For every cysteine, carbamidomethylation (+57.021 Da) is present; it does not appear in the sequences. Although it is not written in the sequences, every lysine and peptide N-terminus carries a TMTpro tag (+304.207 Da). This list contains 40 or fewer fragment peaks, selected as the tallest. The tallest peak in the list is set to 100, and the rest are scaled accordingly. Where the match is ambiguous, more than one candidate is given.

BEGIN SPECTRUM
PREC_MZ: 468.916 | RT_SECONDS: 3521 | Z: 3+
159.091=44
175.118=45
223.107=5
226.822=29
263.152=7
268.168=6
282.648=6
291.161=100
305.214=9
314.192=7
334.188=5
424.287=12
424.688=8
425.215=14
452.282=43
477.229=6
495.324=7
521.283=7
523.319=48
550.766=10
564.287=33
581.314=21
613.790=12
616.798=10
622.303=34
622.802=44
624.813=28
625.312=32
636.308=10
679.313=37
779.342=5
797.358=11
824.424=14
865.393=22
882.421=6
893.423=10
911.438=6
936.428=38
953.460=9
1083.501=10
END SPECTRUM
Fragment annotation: 175.118 y1 +R, 581.314 y4 +SYR, 291.161 y4^2, 882.421 y6 +WD, 953.460 y7 +A, 477.229 y7^2, 452.282 b1 +F, 523.319 b2 +A, 824.424 b4 +WD, 314.192 y2-NH3, 564.287 y4-NH3, 282.648 y4-NH3^2, 679.313 y5-NH3, 865.393 y6-NH3, 936.428 y7-NH3, 424.287 a1, 495.324 a2, 159.091 imm(W), 305.214 intact tag
Candidate: FAWDSYRR
Certainty: 0.99
Mods: only the fixed ones
Elemental formula: C59[13C]7H94N16[15N]2O16
Monoisotopic mass: 1403.7271 Da
Bonds covered: 4 of 7
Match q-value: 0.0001
Protein's organism: Bdellovibrio bacteriovorus
Precursor neutral mass: 1403.726 Da

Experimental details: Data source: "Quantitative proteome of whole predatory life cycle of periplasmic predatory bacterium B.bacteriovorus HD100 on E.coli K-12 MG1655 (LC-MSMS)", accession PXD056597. Biological source: Bdellovibrio bacteriovorus HD100. Sample details: strain: HD100 and K-12 MG1655; material: cell pellet; genotype: wild type; medium: Ca/HEPES buffer. Cleaved with trypsin. The spectra were recorded on Orbitrap Fusion Lumos.